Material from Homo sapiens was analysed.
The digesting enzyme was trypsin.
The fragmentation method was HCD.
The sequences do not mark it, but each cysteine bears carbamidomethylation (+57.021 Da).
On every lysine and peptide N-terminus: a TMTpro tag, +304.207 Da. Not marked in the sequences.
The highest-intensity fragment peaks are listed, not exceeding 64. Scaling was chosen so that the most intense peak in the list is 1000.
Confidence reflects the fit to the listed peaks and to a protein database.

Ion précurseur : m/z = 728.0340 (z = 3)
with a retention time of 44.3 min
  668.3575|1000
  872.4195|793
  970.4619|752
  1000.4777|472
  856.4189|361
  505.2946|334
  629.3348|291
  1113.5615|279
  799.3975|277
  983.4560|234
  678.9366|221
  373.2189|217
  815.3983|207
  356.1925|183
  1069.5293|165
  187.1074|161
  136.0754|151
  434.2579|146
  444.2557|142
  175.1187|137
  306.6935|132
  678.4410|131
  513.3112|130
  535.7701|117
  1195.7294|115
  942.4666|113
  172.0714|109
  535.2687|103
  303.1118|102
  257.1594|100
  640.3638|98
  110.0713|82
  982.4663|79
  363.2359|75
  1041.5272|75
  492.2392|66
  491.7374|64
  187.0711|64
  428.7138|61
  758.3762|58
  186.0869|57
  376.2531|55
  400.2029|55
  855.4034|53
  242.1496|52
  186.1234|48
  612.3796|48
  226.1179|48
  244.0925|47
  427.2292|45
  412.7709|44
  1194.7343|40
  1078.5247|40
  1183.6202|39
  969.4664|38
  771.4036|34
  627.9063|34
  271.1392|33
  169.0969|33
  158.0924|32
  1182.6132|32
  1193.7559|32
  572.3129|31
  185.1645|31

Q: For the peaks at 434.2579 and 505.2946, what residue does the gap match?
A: The peaks are 71.0367 apart, matching alanine (A) with residue mass 71.0371.

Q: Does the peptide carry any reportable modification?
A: Nope.

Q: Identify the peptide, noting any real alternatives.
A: EAYMGNVLQGGEGQAPTR
Confidence: almost certain, 99%
Alternatives: n/a

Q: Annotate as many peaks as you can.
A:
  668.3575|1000 b3+
  872.4195|793 y9+
  970.4619|752 b6+
  1000.4777|472 y10+
  856.4189|361 b5+
  505.2946|334 b2+
  629.3348|291 y6+
  1113.5615|279 y11+
  799.3975|277 b4+
  983.4560|234 y10-NH3+
  678.9366|221 unknown
  373.2189|217 y3+
  815.3983|207 y8+
  356.1925|183 y3-NH3+
  1069.5293|165 b7+
  187.1074|161 unknown
  136.0754|151 imm Y
  434.2579|146 b1+
  444.2557|142 y4+
  175.1187|137 y1+
  306.6935|132 unknown
  678.4410|131 unknown
  513.3112|130 unknown
  535.7701|117 unknown
  1195.7294|115 unknown
  942.4666|113 a6+
  172.0714|109 GN internal
  535.2687|103 unknown
  303.1118|102 MGN internal
  257.1594|100 unknown
  640.3638|98 a3+
  110.0713|82 unknown
  982.4663|79 y10-H2O+
  363.2359|75 unknown
  1041.5272|75 a7+
  492.2392|66 y10-H2O++ iso1
  491.7374|64 y10-H2O++
  187.0711|64 GE internal
  428.7138|61 unknown
  758.3762|58 y7+
  186.0869|57 QG internal
  376.2531|55 unknown
  400.2029|55 unknown
  855.4034|53 unknown
  242.1496|52 LQ internal
  186.1234|48 unknown
  612.3796|48 unknown
  226.1179|48 unknown
  244.0925|47 GGE internal
  427.2292|45 y4-NH3+
  412.7709|44 unknown
  1194.7343|40 unknown
  1078.5247|40 unknown
  1183.6202|39 b8+ iso1
  969.4664|38 unknown
  771.4036|34 a4+
  627.9063|34 unknown
  271.1392|33 GNV internal
  169.0969|33 AP internal
  158.0924|32 y1-NH3+
  1182.6132|32 b8+
  1193.7559|32 unknown
  572.3129|31 y5+
  185.1645|31 unknown

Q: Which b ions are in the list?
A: b1, b2, b3, b4, b5, b6, b7 and b8.